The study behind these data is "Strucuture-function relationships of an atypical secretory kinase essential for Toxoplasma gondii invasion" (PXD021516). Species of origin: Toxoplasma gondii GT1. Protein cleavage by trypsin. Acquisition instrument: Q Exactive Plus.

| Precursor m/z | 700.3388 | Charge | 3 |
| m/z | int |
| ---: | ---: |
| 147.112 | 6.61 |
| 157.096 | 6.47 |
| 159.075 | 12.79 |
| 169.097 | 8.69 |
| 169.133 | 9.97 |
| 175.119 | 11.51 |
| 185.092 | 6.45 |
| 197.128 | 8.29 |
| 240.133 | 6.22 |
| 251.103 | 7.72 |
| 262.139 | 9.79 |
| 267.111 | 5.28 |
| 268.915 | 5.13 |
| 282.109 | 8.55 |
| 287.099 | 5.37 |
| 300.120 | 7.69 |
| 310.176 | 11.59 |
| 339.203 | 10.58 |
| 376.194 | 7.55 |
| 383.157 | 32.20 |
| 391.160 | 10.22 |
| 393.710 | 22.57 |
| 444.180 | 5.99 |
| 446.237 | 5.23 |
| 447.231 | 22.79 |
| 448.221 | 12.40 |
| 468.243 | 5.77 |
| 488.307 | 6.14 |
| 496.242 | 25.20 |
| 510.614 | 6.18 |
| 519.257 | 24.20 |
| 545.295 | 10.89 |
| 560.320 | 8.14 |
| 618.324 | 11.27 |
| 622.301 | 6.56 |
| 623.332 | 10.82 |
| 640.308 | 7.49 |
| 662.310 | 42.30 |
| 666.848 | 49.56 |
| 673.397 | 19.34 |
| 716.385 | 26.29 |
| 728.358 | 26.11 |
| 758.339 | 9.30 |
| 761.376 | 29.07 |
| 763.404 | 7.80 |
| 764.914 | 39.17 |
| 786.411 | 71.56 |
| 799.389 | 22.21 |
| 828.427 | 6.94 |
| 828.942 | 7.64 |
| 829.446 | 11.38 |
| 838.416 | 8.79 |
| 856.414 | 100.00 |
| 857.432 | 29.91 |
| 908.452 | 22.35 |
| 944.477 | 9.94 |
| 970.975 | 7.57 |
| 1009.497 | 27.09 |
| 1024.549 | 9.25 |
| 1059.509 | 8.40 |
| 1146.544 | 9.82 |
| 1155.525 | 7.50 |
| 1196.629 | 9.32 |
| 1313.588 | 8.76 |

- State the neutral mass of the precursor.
  The neutral mass is 2097.995 Da, from (m/z − 1.00728) × 3.

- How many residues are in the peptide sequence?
  The peptide is 20 residues long.

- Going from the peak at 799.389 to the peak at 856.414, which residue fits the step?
  Spacing 57.025 -> glycine (G), residue mass 57.021.

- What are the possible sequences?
  - VLREDDAGPSDSAPAVAWDK - 99%

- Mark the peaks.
  147.11: y1; 240.13: APA internal; 262.14: y2; 282.11: PSD-H2O internal; 300.12: PSD internal; 339.20: APAV internal; 393.71: y7(2+); 448.22: y3; 519.26: y4; 618.32: y5; 622.30: y12(2+); 640.31: PAVAWD internal; 728.36: b6; 786.41: y7; 799.39: b7; 838.42: b8-H2O; 856.41: b8; 944.48: y9; 1059.51: y10; 1146.54: y11; 1155.53: b11; 1313.59: b13

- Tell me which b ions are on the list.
  b6, b7, b8, b11 and b13.

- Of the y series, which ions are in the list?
  y1, y2, y3, y4, y5, y7, y9, y10, y11 and y12.